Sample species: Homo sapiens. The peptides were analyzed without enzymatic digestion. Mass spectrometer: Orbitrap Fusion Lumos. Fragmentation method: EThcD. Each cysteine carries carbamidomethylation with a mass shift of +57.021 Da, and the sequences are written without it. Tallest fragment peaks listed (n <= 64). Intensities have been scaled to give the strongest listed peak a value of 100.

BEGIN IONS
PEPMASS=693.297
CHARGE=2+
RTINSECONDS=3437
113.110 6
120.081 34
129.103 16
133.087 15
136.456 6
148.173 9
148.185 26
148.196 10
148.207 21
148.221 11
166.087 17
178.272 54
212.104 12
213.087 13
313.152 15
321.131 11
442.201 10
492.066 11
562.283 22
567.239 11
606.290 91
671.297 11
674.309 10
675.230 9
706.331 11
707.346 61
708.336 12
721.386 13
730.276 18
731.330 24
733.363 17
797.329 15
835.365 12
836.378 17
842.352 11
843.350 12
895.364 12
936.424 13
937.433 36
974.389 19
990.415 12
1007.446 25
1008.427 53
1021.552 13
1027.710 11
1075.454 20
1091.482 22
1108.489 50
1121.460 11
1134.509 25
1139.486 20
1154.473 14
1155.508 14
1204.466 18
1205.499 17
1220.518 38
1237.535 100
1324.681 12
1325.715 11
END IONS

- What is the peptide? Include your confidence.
  1. ETFPNTETNGEF [secure, 99%]

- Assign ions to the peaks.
  1237.535  c11
606.290  c5
707.346  c6
1008.427  y9
1108.489  c10
1220.518  b11
937.433  c8
120.081  imm. F
1091.482  b10
1139.486  z10
836.378  c7
166.087  y1
797.329  y7
313.152  internal-PNT
1155.508  y10
936.424  c8-H
213.087  b2-H2O
990.415  y9-H2O
212.104  internal-PN
895.364  z8
567.239  y5
706.331  c6-H

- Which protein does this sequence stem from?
  Heterogeneous nuclear ribonucleoprotein K (HNRNPK, P61978), residues 8 to 19.

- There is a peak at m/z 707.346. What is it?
  The peak at m/z 707.346 is c6: the first 6 residues (ETFPNT), charge 1+.

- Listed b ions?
  b10 and b11.